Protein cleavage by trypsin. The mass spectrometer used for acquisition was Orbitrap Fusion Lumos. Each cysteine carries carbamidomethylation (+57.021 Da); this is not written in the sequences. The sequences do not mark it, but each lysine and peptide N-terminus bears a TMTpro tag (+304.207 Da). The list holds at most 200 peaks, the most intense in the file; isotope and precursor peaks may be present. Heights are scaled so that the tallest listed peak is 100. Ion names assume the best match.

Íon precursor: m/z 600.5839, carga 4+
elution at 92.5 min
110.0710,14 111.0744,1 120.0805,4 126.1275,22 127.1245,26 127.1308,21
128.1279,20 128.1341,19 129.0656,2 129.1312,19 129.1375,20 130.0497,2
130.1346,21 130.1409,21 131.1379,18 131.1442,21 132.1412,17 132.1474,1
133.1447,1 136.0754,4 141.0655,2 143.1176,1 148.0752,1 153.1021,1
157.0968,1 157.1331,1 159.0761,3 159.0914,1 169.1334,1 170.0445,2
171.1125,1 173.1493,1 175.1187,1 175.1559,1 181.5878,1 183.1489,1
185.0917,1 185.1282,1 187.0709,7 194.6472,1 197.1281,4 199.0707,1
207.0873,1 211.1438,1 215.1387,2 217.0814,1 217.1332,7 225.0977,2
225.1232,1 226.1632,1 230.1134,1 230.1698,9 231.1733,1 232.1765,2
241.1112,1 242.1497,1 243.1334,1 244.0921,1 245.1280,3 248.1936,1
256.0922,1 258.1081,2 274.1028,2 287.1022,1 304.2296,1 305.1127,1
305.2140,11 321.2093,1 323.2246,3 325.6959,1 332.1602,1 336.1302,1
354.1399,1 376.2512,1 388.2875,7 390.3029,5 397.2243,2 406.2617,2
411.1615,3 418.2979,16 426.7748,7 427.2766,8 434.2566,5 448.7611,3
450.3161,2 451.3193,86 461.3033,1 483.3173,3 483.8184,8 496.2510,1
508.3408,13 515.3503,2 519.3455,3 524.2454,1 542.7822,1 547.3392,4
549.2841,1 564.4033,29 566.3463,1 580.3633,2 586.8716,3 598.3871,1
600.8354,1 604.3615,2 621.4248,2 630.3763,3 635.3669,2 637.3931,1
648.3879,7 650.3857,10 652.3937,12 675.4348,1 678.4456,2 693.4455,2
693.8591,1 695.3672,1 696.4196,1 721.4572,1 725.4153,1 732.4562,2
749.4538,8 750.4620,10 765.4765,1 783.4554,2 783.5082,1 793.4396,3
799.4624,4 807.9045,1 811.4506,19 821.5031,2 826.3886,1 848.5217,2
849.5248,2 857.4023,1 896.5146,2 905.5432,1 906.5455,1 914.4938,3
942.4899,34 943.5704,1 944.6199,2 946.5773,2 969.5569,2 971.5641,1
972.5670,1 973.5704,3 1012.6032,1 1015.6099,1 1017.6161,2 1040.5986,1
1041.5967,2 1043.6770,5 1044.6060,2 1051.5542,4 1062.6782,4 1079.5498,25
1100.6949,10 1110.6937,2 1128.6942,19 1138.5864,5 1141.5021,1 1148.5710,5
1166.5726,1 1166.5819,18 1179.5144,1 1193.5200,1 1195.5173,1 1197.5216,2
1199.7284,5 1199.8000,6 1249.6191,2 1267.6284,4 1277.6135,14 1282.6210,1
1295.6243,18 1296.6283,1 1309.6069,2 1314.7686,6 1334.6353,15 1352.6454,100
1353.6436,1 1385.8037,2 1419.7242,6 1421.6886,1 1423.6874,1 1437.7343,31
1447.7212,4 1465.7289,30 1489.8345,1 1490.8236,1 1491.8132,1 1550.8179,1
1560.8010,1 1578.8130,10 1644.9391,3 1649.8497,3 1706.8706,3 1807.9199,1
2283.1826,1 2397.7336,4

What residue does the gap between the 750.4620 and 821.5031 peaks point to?
Here the gap is 71.0411, a match for alanine (A) with its residue mass of 71.0371.

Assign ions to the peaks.
ion	m/z
imm. H	110.0710
imm. H isotope	111.0744
tag reporter	126.1275
tag reporter	127.1245
tag reporter	127.1308
tag reporter	128.1279
tag reporter	128.1341
int AG	129.0656
tag reporter	129.1312
tag reporter	129.1375
tag reporter	130.1346
tag reporter	130.1409
tag reporter	131.1379
tag reporter	131.1442
tag reporter	132.1412
tag reporter	132.1474
tag reporter	133.1447
imm. Y	136.0754
int GI-CO	143.1176
int LA-CO	157.1331
int EG-CO	159.0761
int GI	171.1125
int LA	185.1282
int EG	187.0709
int IT-H2O	197.1281
int SE-H2O	199.0707
int HS-H2O	207.0873
int IT	215.1387
int SE	217.0814
int HS	225.0977
int EL-H2O	225.1232
y1^2	226.1632
int LAG	242.1497
int EL	243.1334
int SEG-H2O	256.0922
int AGE	258.1081
int SEG	274.1028
intact tag	305.2140
int HSE-H2O	336.1302
int HSE	354.1399
a1	406.2617
int HSEG	411.1615
b1	434.2566
y1	451.3193
a2	519.3455
b2	547.3392
y2	564.4033
b3-H2O	630.3763
b3	648.3879
y3-H2O	675.4348
y3	693.4455
y4-H2O	732.4562
y4	750.4620
a4	783.4554
b4-H2O	793.4396
b4	811.4506
y5	821.5031
a5	914.4938
b5	942.4899
a6	1051.5542
b6	1079.5498
a7	1138.5864
b7-H2O	1148.5710
b7	1166.5819
a8	1267.6284
b8-H2O	1277.6135
b8	1295.6243
b8 isotope	1296.6283
b9-H2O	1334.6353
b9	1352.6454
b9 isotope	1353.6436
a10	1437.7343
b10-H2O	1447.7212
b10	1465.7289
a11	1550.8179
b11-H2O	1560.8010
b11	1578.8130
b12	1649.8497
b13	1706.8706

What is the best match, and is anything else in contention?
{"EITYMHSEGILAGELK": 0.99}

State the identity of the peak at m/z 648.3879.
The peak at m/z 648.3879 is the ion b3, which here means the first 3 residues (EIT), charge 1+.

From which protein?
Glutamine--fructose-6-phosphate aminotransferase [isomerizing] 1 (Gfpt1, P47856), residues 577 to 592 (not unique: other genes encoding it, 1).

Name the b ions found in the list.
b1, b2, b3, b4, b5, b6, b7, b8, b9, b10, b11, b12 and b13.